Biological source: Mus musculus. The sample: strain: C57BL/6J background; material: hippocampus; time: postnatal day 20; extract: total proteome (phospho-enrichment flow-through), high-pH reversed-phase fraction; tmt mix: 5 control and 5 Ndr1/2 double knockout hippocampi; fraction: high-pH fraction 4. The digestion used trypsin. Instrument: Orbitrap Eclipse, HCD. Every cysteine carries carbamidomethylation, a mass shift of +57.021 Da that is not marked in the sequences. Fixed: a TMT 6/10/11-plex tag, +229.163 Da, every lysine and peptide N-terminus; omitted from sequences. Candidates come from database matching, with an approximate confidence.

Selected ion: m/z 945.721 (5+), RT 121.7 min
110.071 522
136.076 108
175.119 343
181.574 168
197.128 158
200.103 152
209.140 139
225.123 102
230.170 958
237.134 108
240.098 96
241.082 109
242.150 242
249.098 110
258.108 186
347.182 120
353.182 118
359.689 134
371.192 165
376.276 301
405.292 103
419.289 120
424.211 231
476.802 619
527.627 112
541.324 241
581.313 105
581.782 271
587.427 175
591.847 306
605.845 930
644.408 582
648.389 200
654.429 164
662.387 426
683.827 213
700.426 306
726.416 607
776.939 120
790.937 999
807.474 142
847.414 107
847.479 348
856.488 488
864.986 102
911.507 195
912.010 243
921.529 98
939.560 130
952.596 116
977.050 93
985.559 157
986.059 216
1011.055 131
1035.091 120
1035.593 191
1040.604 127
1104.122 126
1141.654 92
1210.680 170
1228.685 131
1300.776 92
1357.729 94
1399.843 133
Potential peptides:
* KLHDEEIQELQAQIQEQHVQIDVDVSKPDLTAALR: almost certain
Mods: only the fixed ones | Intensity explained: 74% | Bond coverage: 21 of 34 | From protein: Vimentin (Vim, P20152) | Residues: 236-270 | Protein's organism: Mus musculus | Order not fixed by the main ion series: L2-H3, A12-Q13, I14-H18, V23-D24, S26-K27, P28-D29, L30-L34
Peaks accounted for: H immonium 110.071; y1 175.119; int(QA) 200.103; int(HV-CO) 209.140; intact tag 230.170; int(HV) 237.134; int(QE-H2O) 240.098; int(IQ) 242.150; int(QE) 258.108; int(EIQ-H2O) 353.182; int(EIQ) 371.192; b3++ 419.289; b4++ 476.802; b9+++ 527.627; b5++ 541.324; b1 587.427; b6++ 605.845; y6 644.408; b7++ 662.387; y11++ 700.426; b8++ 726.416; b9++ 790.937; y13++ 807.474; b10++ 847.479; y8 856.488; y14++ 864.986; b11++ 911.507; b11++ iso1 912.010; y15++ 921.529; b4 952.596; y16-NH3++ 977.050; y16++ 985.559; y16++ iso1 986.059; b13++ 1011.055; y17++ 1035.091; y17++ iso1 1035.593; b6 1210.680; y10 1300.776; y11 1399.843